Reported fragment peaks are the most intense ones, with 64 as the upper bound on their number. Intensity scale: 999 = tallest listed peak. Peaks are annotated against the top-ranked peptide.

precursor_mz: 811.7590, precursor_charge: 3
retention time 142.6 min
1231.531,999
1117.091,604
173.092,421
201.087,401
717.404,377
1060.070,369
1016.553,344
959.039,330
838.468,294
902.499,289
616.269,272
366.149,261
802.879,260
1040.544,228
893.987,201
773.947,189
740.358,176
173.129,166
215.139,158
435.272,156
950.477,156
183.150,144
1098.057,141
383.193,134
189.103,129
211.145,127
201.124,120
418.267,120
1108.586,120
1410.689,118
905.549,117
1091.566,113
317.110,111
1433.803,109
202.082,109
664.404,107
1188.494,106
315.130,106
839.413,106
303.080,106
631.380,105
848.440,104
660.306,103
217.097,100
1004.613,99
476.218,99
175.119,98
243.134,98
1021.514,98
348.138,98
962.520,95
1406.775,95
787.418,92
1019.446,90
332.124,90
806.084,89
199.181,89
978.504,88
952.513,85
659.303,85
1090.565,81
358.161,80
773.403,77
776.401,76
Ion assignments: y4 at 418.27; y6 +FV at 664.40; y8 +QL at 905.55; y9 +V at 1004.61; y11^2 +EK at 631.38; y13 +GD at 1433.80; y13^2 at 717.40; y14^2 +I at 773.95; y15^2 +E at 838.47; y16^2 +Q at 902.50; y17^2 +L at 959.04; y18^2 +D at 1016.55; y19^2 +S at 1060.07; y20^2 +N at 1117.09; b2 +AE at 201.09; b3 +N at 315.13; y4-NH3^2 at 201.12; y16-NH3^2 at 893.99; y20-NH3^2 at 1108.59; a2 at 173.09; p-NH3^3 at 806.08; internal-NS at 202.08; internal-EI-CO at 215.14; internal-EI at 243.13; internal-NSD at 317.11
Matches:
1. AENSDLQEIGDEKVQLFVSALK: very high
Modifications: none | Molecular formula: C106H173N27O38 | Monoisotopic mass: 2432.2435 Da | Mass error: +4.8 ppm | Intensity explained: 49% | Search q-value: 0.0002 | Protein: LD40680p (CG8185, Q7K4H1) | Location: 474-495 | Neutral mass: 2432.255 Da | Residues whose order the peaks leave open: A1-E2, G10-D11, E12-K13, Q15-L16, F17-V18, S19-K22

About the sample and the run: Origin (species): Drosophila melanogaster. Experimental condition: strain: S2R+; material: cells; silac mix: Hakai knockdown (heavy) vs lacZ control knockdown (light), forward. The proteins were cleaved with trypsin. Instrument: Q Exactive Plus; fragmentation: HCD.